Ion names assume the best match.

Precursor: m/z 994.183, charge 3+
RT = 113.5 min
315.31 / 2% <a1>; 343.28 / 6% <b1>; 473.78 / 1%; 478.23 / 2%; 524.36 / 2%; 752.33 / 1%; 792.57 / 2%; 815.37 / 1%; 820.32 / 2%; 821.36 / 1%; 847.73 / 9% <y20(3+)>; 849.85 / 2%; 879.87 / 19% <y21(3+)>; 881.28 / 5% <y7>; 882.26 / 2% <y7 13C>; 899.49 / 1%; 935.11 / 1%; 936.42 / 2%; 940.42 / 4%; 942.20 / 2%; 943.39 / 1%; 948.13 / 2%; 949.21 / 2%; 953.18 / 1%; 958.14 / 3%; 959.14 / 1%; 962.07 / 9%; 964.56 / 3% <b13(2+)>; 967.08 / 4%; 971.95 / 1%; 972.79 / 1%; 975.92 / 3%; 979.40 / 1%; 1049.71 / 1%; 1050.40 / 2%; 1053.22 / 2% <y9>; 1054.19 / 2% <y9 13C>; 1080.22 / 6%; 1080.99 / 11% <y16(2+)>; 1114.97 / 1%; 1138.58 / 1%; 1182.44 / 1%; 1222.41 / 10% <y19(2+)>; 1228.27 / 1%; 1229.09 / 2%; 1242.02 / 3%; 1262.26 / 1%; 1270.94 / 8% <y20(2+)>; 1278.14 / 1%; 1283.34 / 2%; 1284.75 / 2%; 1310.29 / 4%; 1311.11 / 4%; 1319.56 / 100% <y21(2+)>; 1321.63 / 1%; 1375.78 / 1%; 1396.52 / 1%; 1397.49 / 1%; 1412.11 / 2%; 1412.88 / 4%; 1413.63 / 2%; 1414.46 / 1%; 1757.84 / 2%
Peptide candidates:
1. [+229.1629]-LPPPADYN[+0.9840]K[+229.1629]EITEGDEVEVYSR: 0.60
2. [+229.1629]-LPPPADYNK[+229.1629]EITEGDEVEVYSR via the M+1 peak: 0.25
The extra dalton could be deamidation or an isotope peak.

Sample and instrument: In terms of species, the sample is from Homo sapiens. The sample: run type: fraction series; material: hiPSC-derived pancreatic endocrine cells and adult pancreatic islets (mixed in TMT pool); extract: basic pH reversed-phase peptide fraction. Digestion: trypsin. Instrument: Orbitrap Fusion; fragmentation: CID. Fragment masses are of low resolution, good to about 0.5 m/z.